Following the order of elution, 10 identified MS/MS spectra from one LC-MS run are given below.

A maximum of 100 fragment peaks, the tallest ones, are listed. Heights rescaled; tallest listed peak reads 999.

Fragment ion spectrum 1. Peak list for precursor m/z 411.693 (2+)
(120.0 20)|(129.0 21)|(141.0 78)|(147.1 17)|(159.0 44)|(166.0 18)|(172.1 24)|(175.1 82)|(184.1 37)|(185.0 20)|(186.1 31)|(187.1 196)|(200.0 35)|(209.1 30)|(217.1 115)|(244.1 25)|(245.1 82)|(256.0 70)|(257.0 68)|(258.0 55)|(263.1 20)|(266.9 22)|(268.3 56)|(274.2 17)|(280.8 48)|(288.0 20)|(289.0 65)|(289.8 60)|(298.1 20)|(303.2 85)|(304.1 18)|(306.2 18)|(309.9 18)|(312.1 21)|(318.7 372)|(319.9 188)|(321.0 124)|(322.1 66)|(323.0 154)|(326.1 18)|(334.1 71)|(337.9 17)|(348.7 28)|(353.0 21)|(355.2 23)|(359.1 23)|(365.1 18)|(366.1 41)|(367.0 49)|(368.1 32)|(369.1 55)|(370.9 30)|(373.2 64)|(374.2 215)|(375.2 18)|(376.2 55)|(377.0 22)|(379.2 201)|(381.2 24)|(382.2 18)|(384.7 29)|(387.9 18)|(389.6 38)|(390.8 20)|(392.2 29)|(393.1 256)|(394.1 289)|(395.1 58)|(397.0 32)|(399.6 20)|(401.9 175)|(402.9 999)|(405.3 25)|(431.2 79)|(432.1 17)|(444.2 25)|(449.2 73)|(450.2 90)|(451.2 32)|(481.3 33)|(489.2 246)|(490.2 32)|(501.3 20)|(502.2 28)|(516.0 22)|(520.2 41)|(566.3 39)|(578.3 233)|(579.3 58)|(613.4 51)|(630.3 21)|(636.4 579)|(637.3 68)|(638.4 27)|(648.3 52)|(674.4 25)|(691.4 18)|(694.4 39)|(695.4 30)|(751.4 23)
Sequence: ADFDAQR
Reliability: confident, 99%
PTMs: none
Protein's organism: Acidithiobacillus caldus
Order not fixed by the main ion series: none
Labelled peaks:
* 175.1 = y1
* 303.2 = y2
* 374.2 = y3
* 489.2 = y4
* 245.1 = y4 2+
* 636.4 = y5
* 318.7 = y5 2+
* 751.4 = y6
* 187.1 = b2
* 334.1 = b3
* 449.2 = b4
* 520.2 = b5
* 648.3 = b6
* 431.2 = b4-H2O
* 502.2 = b5-H2O
* 630.3 = b6-H2O
* 402.9 = parent-H2O 2+
* 120.0 = immonium F
* 375.2 = y3 M+1
* 432.1 = b4-H2O M+1
* 490.2 = y4 M+1
* 637.3 = y5 M+1

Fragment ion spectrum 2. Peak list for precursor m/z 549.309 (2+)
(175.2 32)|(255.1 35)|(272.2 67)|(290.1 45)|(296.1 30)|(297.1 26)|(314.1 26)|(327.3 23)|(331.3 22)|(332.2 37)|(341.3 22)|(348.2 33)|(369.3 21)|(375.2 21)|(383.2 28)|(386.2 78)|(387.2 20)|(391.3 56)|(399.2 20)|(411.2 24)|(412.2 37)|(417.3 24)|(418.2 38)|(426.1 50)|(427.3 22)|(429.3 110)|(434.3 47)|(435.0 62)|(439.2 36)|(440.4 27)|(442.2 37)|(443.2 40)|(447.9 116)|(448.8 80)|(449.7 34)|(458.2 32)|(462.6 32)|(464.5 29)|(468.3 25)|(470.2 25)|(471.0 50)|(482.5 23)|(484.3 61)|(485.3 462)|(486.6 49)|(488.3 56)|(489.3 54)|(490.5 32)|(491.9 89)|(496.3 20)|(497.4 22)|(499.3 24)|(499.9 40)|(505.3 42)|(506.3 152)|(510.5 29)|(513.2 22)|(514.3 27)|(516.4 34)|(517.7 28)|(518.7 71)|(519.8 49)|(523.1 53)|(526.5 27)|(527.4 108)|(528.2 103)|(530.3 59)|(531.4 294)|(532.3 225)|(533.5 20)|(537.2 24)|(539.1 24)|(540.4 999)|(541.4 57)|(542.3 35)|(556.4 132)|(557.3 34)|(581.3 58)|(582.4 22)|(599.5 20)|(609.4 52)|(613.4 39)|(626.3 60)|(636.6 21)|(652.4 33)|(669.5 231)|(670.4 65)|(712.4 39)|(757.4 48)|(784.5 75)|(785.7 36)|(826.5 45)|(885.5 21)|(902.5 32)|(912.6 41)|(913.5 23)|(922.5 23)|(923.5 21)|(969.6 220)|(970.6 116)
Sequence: KGQDLAVNPR
Reliability: confident, 99%
PTMs: none
Order not fixed by the main ion series: none
Labelled peaks:
* 175.2 = y1
* 272.2 = y2
* 386.2 = y3
* 485.3 = y4
* 556.4 = y5
* 669.5 = y6
* 784.5 = y7
* 912.6 = y8
* 969.6 = y9
* 429.3 = b4
* 613.4 = b6
* 712.4 = b7
* 826.5 = b8
* 468.3 = y4-NH3
* 652.4 = y6-NH3
* 447.9 = y8-H2O 2+
* 411.2 = b4-H2O
* 412.2 = b4-NH3
* 540.4 = parent-H2O 2+
* 387.2 = y3 M+1
* 557.3 = y5 M+1
* 670.4 = y6 M+1
* 785.7 = y7 M+1
* 913.5 = y8 M+1
* 970.6 = y9 M+1

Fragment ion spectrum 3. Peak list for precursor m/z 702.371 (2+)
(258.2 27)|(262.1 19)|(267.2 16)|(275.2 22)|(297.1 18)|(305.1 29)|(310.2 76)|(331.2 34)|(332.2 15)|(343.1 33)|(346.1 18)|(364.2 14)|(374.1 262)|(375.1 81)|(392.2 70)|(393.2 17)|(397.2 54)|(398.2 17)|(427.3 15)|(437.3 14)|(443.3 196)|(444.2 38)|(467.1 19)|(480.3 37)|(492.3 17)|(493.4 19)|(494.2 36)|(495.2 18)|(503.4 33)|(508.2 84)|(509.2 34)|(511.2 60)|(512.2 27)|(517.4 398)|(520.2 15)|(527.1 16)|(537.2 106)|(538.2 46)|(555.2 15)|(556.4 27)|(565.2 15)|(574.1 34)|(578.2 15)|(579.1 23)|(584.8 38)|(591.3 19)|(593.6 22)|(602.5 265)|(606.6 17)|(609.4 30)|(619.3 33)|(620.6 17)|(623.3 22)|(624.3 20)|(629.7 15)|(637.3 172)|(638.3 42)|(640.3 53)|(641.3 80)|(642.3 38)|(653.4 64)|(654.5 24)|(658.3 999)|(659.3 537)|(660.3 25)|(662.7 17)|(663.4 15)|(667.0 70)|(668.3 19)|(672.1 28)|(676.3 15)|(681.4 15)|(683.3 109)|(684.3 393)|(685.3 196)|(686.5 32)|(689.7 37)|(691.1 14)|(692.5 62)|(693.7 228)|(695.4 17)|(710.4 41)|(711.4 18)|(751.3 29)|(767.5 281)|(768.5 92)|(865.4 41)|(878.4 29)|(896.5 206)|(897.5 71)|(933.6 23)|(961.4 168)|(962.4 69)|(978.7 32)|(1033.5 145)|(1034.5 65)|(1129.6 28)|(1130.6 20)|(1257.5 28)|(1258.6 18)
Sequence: AEGIHEGGPLPAGAK
Reliability: confident, 99%
PTMs: none
Protein's organism: Acidithiobacillus caldus
Order not fixed by the main ion series: G3-I4, P11-A12, G13-A14
Labelled peaks:
* 275.2 = y3
* 443.3 = y5
* 556.4 = y6
* 653.4 = y7
* 710.4 = y8
* 767.5 = y9
* 896.5 = y10
* 1033.5 = y11
* 517.4 = y11 2+
* 602.5 = y13 2+
* 667.0 = y14 2+
* 508.2 = b5
* 637.3 = b6
* 751.3 = b8
* 961.4 = b10
* 1257.5 = b14
* 878.4 = y10-H2O
* 658.3 = y14-H2O 2+
* 619.3 = b6-H2O
* 343.1 = a4
* 480.3 = a5
* 609.4 = a6
* 693.7 = parent-H2O 2+
* 444.2 = y5 M+1
* 509.2 = b5 M+1
* 638.3 = b6 M+1
* 654.5 = y7 M+1
* 711.4 = y8 M+1
* 768.5 = y9 M+1
* 897.5 = y10 M+1
* 962.4 = b10 M+1
* 1034.5 = y11 M+1
* 1258.6 = b14 M+1

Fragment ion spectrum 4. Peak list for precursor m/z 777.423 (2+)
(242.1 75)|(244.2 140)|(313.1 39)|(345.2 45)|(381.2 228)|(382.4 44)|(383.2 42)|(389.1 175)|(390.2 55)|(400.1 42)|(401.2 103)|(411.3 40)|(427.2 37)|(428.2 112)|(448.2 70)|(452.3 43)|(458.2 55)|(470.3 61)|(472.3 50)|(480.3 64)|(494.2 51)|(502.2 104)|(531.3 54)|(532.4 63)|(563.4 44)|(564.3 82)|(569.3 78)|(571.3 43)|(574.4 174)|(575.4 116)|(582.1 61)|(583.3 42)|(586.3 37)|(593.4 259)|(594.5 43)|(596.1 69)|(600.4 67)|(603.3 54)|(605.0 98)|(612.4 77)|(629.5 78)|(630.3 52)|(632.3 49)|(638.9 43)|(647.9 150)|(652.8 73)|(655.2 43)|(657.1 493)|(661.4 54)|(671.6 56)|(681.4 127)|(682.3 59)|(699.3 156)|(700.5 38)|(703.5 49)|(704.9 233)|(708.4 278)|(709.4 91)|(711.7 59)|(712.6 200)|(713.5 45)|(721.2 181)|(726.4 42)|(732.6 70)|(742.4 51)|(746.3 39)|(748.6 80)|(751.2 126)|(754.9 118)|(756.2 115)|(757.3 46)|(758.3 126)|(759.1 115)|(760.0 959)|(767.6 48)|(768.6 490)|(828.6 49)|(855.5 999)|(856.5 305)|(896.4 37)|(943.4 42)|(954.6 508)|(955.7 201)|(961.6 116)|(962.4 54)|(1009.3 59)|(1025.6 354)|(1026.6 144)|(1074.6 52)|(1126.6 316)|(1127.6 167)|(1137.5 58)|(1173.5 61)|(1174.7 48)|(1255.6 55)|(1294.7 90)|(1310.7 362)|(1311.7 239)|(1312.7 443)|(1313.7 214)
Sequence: LQGETAVFDIVHPK
Reliability: confident, 99%
PTMs: none
Order not fixed by the main ion series: P13-K14
Labelled peaks:
* 244.2 = y2
* 381.2 = y3
* 480.3 = y4
* 593.4 = y5
* 708.4 = y6
* 855.5 = y7
* 954.6 = y8
* 1025.6 = y9
* 1126.6 = y10
* 1255.6 = y11
* 1312.7 = y12
* 657.1 = y12 2+
* 721.2 = y13 2+
* 428.2 = b4
* 600.4 = b6
* 699.3 = b7
* 961.6 = b9
* 1074.6 = b10
* 1173.5 = b11
* 1310.7 = b12
* 1294.7 = y12-H2O
* 411.3 = b4-NH3
* 681.4 = b7-H2O
* 768.6 = parent-H2O 2+
* 594.5 = y5 M+1
* 700.5 = b7 M+1
* 709.4 = y6 M+1
* 856.5 = y7 M+1
* 955.7 = y8 M+1
* 962.4 = b9 M+1
* 1026.6 = y9 M+1
* 1127.6 = y10 M+1
* 1174.7 = b11 M+1
* 1311.7 = b12 M+1
* 1313.7 = y12 M+1

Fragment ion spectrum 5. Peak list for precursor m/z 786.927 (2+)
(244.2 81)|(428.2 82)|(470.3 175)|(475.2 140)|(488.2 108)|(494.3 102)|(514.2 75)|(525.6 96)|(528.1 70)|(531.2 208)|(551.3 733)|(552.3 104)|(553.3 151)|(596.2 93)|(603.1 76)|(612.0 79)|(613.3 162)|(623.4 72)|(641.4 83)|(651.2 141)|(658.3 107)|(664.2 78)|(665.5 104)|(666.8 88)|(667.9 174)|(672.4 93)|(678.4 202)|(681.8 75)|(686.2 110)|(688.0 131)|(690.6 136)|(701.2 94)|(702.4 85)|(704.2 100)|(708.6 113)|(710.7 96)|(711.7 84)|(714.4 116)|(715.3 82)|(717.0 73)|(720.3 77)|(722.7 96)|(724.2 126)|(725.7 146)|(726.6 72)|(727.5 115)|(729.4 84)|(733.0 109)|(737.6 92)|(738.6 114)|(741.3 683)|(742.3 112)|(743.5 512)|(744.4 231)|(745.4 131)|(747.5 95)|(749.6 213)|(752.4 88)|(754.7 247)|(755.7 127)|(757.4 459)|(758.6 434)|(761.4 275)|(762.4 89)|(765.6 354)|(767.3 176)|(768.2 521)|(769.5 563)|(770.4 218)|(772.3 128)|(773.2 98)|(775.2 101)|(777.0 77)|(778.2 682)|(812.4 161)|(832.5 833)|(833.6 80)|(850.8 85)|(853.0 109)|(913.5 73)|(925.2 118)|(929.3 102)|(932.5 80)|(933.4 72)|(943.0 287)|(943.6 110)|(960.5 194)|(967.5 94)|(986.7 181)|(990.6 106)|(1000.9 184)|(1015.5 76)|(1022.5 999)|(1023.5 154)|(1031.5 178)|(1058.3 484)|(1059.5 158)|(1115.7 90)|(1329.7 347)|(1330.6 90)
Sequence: AQNAEVQAPIPPIPAG
Reliability: probable, 90%
PTMs: none
Protein's organism: Acidithiobacillus caldus
Order not fixed by the main ion series: A1-E5, P9-I10, P11-I13, P14-G16
Labelled peaks:
* 244.2 = y3
* 551.3 = y6
* 761.4 = y8
* 832.5 = y9
* 960.5 = y10
* 1059.5 = y11
* 514.2 = b5
* 613.3 = b6
* 741.3 = b7
* 812.4 = b8
* 1022.5 = b10
* 1329.7 = b13
* 596.2 = b6-NH3
* 724.2 = b7-NH3
* 778.2 = parent-H2O 2+
* 552.3 = y6 M+1
* 742.3 = b7 M+1
* 762.4 = y8 M+1
* 833.6 = y9 M+1
* 1023.5 = b10 M+1
* 1330.6 = b13 M+1

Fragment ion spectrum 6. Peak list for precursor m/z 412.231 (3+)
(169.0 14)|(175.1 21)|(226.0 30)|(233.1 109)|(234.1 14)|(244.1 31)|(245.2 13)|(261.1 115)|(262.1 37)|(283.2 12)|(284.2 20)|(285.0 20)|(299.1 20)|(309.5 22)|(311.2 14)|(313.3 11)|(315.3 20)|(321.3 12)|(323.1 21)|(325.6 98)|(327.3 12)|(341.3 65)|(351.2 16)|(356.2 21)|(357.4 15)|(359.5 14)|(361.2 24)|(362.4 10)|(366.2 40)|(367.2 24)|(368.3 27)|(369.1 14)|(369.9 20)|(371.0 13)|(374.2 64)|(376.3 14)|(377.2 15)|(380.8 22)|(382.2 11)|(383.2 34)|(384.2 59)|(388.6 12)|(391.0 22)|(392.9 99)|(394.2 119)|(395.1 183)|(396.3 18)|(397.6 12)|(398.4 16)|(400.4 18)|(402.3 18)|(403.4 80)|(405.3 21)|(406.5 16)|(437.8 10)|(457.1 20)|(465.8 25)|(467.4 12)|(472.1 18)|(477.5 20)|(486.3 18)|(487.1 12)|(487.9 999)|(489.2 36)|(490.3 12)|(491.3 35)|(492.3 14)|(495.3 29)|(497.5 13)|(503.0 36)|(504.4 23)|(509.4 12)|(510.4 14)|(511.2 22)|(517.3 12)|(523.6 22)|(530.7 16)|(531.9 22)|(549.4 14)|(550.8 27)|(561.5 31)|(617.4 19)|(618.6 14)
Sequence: TALAFLEQVSR
Reliability: probable, 90%
PTMs: none
Protein's organism: Acidithiobacillus caldus
Order not fixed by the main ion series: T1-F5, L6-E7, V9-S10
Labelled peaks:
* 175.1 = y1
* 361.2 = y3
* 489.2 = y4
* 366.2 = y6 2+
* 504.4 = b5
* 490.3 = y4 M+1

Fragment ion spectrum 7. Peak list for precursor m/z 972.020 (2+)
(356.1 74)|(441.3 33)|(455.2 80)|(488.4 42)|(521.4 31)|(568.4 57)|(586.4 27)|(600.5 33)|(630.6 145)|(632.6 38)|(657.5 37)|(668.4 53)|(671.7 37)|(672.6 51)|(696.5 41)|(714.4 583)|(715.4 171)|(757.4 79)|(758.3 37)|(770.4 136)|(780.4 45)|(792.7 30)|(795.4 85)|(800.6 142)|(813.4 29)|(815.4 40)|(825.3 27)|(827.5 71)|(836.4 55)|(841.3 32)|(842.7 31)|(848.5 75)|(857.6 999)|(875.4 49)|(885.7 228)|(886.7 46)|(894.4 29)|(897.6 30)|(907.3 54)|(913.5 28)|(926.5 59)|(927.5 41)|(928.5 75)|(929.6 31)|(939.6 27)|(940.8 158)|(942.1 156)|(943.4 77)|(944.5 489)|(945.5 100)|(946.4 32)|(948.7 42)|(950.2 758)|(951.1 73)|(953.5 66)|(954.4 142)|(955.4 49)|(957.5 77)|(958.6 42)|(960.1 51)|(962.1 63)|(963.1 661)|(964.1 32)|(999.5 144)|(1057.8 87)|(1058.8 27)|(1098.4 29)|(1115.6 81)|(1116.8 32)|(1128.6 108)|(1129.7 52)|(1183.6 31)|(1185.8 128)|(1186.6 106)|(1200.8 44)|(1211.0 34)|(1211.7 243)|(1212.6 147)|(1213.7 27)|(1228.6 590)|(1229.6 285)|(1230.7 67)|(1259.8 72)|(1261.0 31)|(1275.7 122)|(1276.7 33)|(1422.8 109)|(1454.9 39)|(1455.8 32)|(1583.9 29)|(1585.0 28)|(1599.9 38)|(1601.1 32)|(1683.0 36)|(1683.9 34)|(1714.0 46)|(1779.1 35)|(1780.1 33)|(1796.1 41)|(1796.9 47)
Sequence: TQPGHFFALPQSPQIFK
Reliability: confident, 99%
PTMs: none
Protein's organism: Acidithiobacillus caldus
Order not fixed by the main ion series: T1-Q2, P3-G4, P10-F16
Labelled peaks:
* 944.5 = y8
* 1057.8 = y9
* 1128.6 = y10
* 1275.7 = y11
* 1422.8 = y12
* 780.4 = y13 2+
* 1714.0 = y15
* 857.6 = y15 2+
* 521.4 = b5
* 668.4 = b6
* 815.4 = b7
* 999.5 = b9
* 1796.9 = b16
* 926.5 = y8-H2O
* 356.1 = a4
* 963.1 = parent-H2O 2+
* 945.5 = y8 M+1
* 1058.8 = y9 M+1
* 1129.7 = y10 M+1
* 1276.7 = y11 M+1

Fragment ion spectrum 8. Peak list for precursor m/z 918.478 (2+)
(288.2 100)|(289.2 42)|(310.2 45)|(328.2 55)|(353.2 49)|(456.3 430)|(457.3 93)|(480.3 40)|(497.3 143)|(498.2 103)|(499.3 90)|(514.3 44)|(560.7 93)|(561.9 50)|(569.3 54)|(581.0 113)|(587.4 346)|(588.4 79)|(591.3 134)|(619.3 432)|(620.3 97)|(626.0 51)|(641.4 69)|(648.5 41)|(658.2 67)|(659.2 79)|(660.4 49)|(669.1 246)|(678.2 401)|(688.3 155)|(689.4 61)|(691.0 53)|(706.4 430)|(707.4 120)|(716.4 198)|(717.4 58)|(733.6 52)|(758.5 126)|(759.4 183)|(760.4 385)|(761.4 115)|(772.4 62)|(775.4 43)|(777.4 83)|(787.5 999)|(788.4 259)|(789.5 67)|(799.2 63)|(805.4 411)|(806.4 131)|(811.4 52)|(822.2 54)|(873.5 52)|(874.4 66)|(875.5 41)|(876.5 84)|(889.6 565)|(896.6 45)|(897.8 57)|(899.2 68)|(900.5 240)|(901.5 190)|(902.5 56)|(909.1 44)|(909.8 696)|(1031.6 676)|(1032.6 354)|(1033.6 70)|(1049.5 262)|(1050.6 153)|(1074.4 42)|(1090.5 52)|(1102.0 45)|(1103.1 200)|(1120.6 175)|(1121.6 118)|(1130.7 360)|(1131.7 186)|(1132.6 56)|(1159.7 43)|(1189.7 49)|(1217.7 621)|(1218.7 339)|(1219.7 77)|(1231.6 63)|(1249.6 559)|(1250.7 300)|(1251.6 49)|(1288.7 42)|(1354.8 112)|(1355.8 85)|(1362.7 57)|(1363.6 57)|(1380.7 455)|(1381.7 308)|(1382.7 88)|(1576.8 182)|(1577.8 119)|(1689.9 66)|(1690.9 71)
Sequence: [Gln->pyro-Glu]-QQLEHSVIMAEMPVIK
Reliability: confident, 99%
PTMs: cyclisation to pyroglutamate on the N-terminus
Protein's organism: Acidithiobacillus caldus
Order not fixed by the main ion series: Q1-Q2, I8-M9, P13-V14
Labelled peaks:
* 456.3 = y4
* 587.4 = y5
* 716.4 = y6
* 787.5 = y7
* 1031.6 = y9
* 1130.7 = y10
* 1217.7 = y11
* 1354.8 = y12
* 678.2 = y12 2+
* 799.2 = y14 2+
* 353.2 = b3
* 619.3 = b5
* 706.4 = b6
* 805.4 = b7
* 1049.5 = b9
* 1120.6 = b10
* 1249.6 = b11
* 1380.7 = b12
* 1576.8 = b14
* 1689.9 = b15
* 569.3 = y5-H2O
* 669.1 = y12-H2O 2+
* 688.3 = b6-H2O
* 1231.6 = b11-H2O
* 1362.7 = b12-H2O
* 1363.6 = b12-NH3
* 591.3 = a5
* 777.4 = a7
* 900.5 = b8-H2O or y8-H2O
* 909.8 = parent-H2O 2+
* 457.3 = y4 M+1
* 588.4 = y5 M+1
* 620.3 = b5 M+1
* 707.4 = b6 M+1
* 717.4 = y6 M+1
* 806.4 = b7 M+1
* 1032.6 = y9 M+1
* 1050.6 = b9 M+1
* 1121.6 = b10 M+1
* 1131.7 = y10 M+1
* 1218.7 = y11 M+1
* 1250.7 = b11 M+1
* 1355.8 = y12 M+1
* 1381.7 = b12 M+1
* 1577.8 = b14 M+1
* 1690.9 = b15 M+1

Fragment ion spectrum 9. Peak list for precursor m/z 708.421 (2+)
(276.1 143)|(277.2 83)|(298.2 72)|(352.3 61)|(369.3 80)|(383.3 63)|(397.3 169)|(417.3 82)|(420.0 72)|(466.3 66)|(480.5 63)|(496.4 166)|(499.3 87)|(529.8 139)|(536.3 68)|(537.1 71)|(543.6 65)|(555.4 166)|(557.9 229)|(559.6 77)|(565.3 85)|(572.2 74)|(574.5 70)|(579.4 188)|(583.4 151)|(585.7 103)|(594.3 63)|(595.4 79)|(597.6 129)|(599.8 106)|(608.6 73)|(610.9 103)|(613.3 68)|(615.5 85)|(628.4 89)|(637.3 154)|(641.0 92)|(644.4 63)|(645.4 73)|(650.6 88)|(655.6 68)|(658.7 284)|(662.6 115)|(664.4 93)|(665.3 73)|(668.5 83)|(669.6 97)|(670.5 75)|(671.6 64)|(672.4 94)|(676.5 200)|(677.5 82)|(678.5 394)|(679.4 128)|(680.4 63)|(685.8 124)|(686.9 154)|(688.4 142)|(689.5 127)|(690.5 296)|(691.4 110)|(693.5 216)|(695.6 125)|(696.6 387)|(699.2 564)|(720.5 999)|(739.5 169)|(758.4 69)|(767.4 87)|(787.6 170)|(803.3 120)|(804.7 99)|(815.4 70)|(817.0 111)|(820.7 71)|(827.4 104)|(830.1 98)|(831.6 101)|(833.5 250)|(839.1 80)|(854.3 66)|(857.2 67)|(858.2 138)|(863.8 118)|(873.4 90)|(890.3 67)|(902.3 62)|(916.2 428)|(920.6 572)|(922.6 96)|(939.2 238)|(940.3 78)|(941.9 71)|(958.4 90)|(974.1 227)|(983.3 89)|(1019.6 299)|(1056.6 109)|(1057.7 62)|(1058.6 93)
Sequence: LLAVVSLPEATFR
Reliability: confident, 99%
PTMs: none
Protein's organism: Acidithiobacillus caldus
Order not fixed by the main ion series: L1-A3, P8-E9, A10-R13
Labelled peaks:
* 720.5 = y6
* 833.5 = y7
* 417.3 = y7 2+
* 920.6 = y8
* 1019.6 = y9
* 298.2 = b3
* 397.3 = b4
* 496.4 = b5
* 696.6 = b7
* 922.6 = b9
* 678.5 = b7-H2O
* 369.3 = a4
* 699.2 = parent-H2O 2+
* 679.4 = b7-H2O M+1

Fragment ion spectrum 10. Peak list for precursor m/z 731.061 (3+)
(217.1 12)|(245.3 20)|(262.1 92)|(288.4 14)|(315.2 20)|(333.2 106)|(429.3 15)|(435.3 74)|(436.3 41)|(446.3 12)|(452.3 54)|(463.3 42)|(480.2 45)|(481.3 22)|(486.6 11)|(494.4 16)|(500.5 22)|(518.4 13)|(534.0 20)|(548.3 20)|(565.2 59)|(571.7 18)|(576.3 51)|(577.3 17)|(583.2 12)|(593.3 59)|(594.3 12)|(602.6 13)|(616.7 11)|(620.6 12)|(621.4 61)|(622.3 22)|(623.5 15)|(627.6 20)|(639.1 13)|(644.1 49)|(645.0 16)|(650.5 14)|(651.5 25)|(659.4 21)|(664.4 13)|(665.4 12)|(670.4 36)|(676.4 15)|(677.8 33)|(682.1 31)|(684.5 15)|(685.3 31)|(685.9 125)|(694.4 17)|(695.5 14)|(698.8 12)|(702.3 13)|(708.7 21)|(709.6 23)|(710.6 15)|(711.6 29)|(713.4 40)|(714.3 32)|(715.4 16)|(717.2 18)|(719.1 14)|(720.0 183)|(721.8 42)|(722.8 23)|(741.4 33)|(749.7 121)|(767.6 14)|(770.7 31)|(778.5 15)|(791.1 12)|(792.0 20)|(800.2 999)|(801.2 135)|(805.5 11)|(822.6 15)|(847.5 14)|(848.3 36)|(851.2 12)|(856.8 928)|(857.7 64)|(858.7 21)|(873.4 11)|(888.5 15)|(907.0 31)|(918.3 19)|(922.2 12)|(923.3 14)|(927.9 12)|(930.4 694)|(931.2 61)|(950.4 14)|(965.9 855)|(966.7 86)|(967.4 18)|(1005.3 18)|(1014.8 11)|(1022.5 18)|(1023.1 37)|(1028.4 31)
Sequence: FNAFITQQLEQGAIDALRR
Reliability: confident, 99%
PTMs: none
Protein's organism: Acidithiobacillus caldus
Order not fixed by the main ion series: F1-N2, L9-E10, Q11-R19
Labelled peaks:
* 500.5 = y9 2+
* 621.4 = y11 2+
* 685.3 = y12 2+
* 749.7 = y13 2+
* 800.2 = y14 2+
* 856.8 = y15 2+
* 930.4 = y16 2+
* 965.9 = y17 2+
* 262.1 = b2
* 333.2 = b3
* 480.2 = b4
* 593.3 = b5
* 463.3 = b4-NH3
* 576.3 = b5-NH3
* 577.3 = b5-NH3 M+1
* 594.3 = b5 M+1

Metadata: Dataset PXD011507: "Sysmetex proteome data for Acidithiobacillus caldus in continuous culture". The biological source of the sample is Acidithiobacillus caldus. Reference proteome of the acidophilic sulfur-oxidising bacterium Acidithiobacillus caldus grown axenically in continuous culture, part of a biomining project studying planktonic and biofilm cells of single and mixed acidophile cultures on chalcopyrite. Acetone-precipitated proteins dissolved in urea/thiourea, reduced with DTT, alkylated with iodoacetamide, digested with LysC then trypsin, desalted on STAGE tips; nano-LC with a 180 min gradient, Orbitrap MS/MS, positive mode, data-dependent acquisition. Sample conditions: strain: DSM 8584; genome: GCF_000175575.2; setting: axenic continuous culture, 38 °C; medium: Mackintosh basal salt medium with 5 mM potassium tetrathionate, pH 2.0. Digest: trypsin. Instrument: LTQ Orbitrap Elite; fragmentation: CID. Fragments were measured at unit resolution, so match them within 0.5 m/z.